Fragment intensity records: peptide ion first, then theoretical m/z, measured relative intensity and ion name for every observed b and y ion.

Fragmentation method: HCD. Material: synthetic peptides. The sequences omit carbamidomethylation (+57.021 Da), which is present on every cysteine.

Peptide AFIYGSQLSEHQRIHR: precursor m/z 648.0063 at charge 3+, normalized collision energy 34
<peaks>
(175.119,22) [y1+]
(219.113,39) [b2+]
(312.178,2) [y2+]
(332.197,7) [b3+]
(423.744,5) [y6++]
(425.262,3) [y3+]
(488.265,1) [y7++]
(531.781,6) [y8++]
(588.323,4) [y9++]
(652.353,4) [y10++]
(695.869,11) [y11++]
(724.379,64) [y12++]
(805.911,100) [y13++]
(846.481,2) [y6+]
(862.453,36) [y14++]
</peaks>

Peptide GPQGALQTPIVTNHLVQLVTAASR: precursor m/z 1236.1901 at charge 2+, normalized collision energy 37
<peaks>
(155.081,17) [b2+]
(175.119,21) [y1+]
(262.151,11) [y2+]
(283.140,60) [b3+]
(333.188,15) [y3+]
(340.162,21) [b4+]
(404.225,19) [y4+]
(411.199,38) [b5+]
(505.273,44) [y5+]
(524.283,32) [b6+]
(604.341,30) [y6+]
(652.341,9) [b7+]
(654.873,2) [y12++]
(705.397,4) [y13++]
(717.425,30) [y7+]
(753.389,11) [b8+]
(754.931,4) [y14++]
(845.484,45) [y8+]
(850.442,3) [b9+]
(859.999,14) [y16++]
(910.523,5) [y17++]
(944.552,45) [y9+]
(963.526,2) [b10+]
(1057.636,34) [y10+]
(1062.594,2) [b11+]
(1194.695,29) [y11+]
(1308.738,23) [y12+]
(1409.786,46) [y13+]
(1414.744,3) [b14+]
(1508.854,23) [y14+]
(1527.828,3) [b15+]
(1621.938,5) [y15+]
(1718.991,100) [y16+]
(1820.039,22) [y17+]
(1948.097,10) [y18+]
</peaks>

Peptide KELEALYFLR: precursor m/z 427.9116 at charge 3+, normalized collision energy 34
<peaks>
(175.119,39) [y1+]
(218.139,4) [y3++]
(258.145,9) [b2+]
(288.203,37) [y2+]
(299.671,6) [y4++]
(371.229,11) [b3+]
(435.271,100) [y3+]
(500.271,11) [b4+]
(571.309,43) [b5+]
(598.335,100) [y4+]
(684.393,15) [b6+]
(711.419,6) [y5+]
(782.456,1) [y6+]
</peaks>

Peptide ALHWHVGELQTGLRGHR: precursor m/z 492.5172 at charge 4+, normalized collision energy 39
<peaks>
(175.119,63) [y1+]
(185.128,8) [b2+]
(266.156,1) [y7+++]
(312.178,4) [y2+]
(322.187,25) [b3+]
(323.166,7) [b5++]
(348.207,4) [y6++]
(369.199,12) [y3+]
(398.730,8) [y7++]
(401.211,7) [b7++]
(462.760,19) [y8++]
(465.733,2) [b8++]
(487.267,9) [y13+++]
(508.267,11) [b4+]
(519.302,31) [y9++]
(522.275,2) [b9++]
(525.300,3) [y4+]
(549.294,2) [y14+++]
(583.823,13) [y10++]
(594.980,3) [y15+++]
(612.334,100) [y11++]
(645.326,13) [b5+]
(661.868,44) [y12++]
(695.406,2) [y6+]
(721.881,7) [b13++]
(730.397,30) [y13++]
(796.454,2) [y7+]
(823.437,9) [y14++]
(930.458,3) [b8+]
(1166.639,2) [y10+]
</peaks>

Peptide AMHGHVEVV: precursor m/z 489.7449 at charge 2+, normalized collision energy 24
<peaks>
(118.086,8) [y1+]
(203.085,2) [b2+]
(217.155,21) [y2+]
(317.150,4) [b6++]
(340.144,4) [b3+]
(346.197,2) [y3+]
(381.671,74) [b7++]
(388.706,14) [y7++]
(431.205,100) [b8++]
(454.226,2) [y8++]
(534.224,7) [b5+]
(633.293,10) [b6+]
(639.346,3) [y6+]
(762.335,41) [b7+]
(776.405,8) [y7+]
(861.404,12) [b8+]
</peaks>

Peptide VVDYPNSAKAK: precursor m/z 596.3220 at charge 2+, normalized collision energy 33
<peaks>
(147.113,3) [y1+]
(199.144,32) [b2+]
(218.150,5) [y2+]
(314.171,56) [b3+]
(346.245,10) [y3+]
(358.208,15) [y7++]
(417.282,5) [y4+]
(439.740,11) [y8++]
(477.234,1) [b4+]
(497.254,3) [y9++]
(504.314,8) [y5+]
(546.788,5) [y10++]
(618.357,9) [y6+]
(715.410,100) [y7+]
(878.473,29) [y8+]
(993.500,67) [y9+]
(1092.568,7) [y10+]
</peaks>

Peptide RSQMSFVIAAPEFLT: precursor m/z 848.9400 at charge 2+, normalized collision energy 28
<peaks>
(233.150,4) [y2+]
(380.218,3) [y3+]
(418.708,3) [b7++]
(475.250,13) [b8++]
(503.239,1) [b4+]
(510.768,24) [b9++]
(546.287,16) [b10++]
(590.271,2) [b5+]
(594.813,3) [b11++]
(606.313,39) [y5+]
(659.335,6) [b12++]
(677.350,9) [y6+]
(732.869,5) [b13++]
(737.340,3) [b6+]
(748.388,2) [y7+]
(789.411,3) [b14++]
(836.408,16) [b7+]
(861.472,2) [y8+]
(949.492,23) [b8+]
(1020.530,26) [b9+]
(1091.567,100) [b10+]
(1317.662,17) [b12+]
(1464.730,10) [b13+]
</peaks>

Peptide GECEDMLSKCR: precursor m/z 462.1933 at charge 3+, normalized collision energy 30
<peaks>
(175.119,10) [y1+]
(187.071,28) [b2+]
(275.642,8) [y4++]
(332.184,11) [y5++]
(335.150,12) [y2+]
(347.102,3) [b3+]
(397.704,17) [y6++]
(455.218,26) [y7++]
(463.245,16) [y3+]
(519.739,29) [y8++]
(550.277,70) [y4+]
(599.754,100) [y9++]
(663.361,31) [y5+]
(794.401,16) [y6+]
(909.428,30) [y7+]
(1038.471,4) [y8+]
</peaks>

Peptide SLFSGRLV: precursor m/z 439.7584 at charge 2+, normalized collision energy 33
<peaks>
(201.123,19) [b2+]
(387.271,2) [y3+]
(444.293,23) [y4+]
(531.325,59) [y5+]
(678.393,100) [y6+]
</peaks>

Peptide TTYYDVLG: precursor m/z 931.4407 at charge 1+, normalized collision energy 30
<peaks>
(189.123,17) [y2+]
(203.103,51) [b2+]
(366.166,73) [b3+]
(529.229,20) [b4+]
(644.256,100) [b5+]
(743.325,32) [b6+]
</peaks>